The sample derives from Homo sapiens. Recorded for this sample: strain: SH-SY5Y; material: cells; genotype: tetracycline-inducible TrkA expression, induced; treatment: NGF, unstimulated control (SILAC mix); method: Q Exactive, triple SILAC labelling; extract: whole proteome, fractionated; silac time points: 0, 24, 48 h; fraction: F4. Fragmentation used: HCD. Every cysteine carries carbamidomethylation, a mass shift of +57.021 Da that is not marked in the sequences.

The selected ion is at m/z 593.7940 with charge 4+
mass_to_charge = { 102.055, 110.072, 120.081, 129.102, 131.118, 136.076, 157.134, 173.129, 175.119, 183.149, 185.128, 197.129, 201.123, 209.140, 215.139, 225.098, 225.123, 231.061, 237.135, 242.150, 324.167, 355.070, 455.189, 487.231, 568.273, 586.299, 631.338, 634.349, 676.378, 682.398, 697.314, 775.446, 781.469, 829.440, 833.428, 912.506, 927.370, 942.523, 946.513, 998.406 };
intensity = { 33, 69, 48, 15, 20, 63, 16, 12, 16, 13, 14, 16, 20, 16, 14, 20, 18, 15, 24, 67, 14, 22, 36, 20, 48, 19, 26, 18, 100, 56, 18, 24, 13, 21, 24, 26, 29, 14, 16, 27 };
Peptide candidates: {"HSTELEDDAIYSVHVPAGLYR": 0.99}
Modified residues: none
Formula: C105H158N28O35
Share of listed intensity explained: 67%
Bond coverage: 11 of 20
Protein: ARF GTPase-activating protein GIT1 (GIT1, Q9Y2X7)
Residues: 535-555
Taxon: Homo sapiens
Neutral mass: 2371.147 Da
Order taken from the database: H1-S2, T3-E4, Y11-V13, P16-Y20
Ion assignments:
imm. E 102.055
imm. H 110.072
imm. Y 136.076
int. AI-CO 157.134
y1 175.119
int. AI 185.128
int. VP 197.129
int. VH-CO 209.140
b2 225.098
int. DD 231.061
int. VH 237.135
int. AGL 242.150
int. SVH 324.167
b4 455.189
int. YSVH 487.231
b5 568.273
y11^2+ 631.338
y6 676.378
b6 697.314
y7 775.446
y8 912.506
b8 927.370
b9 998.406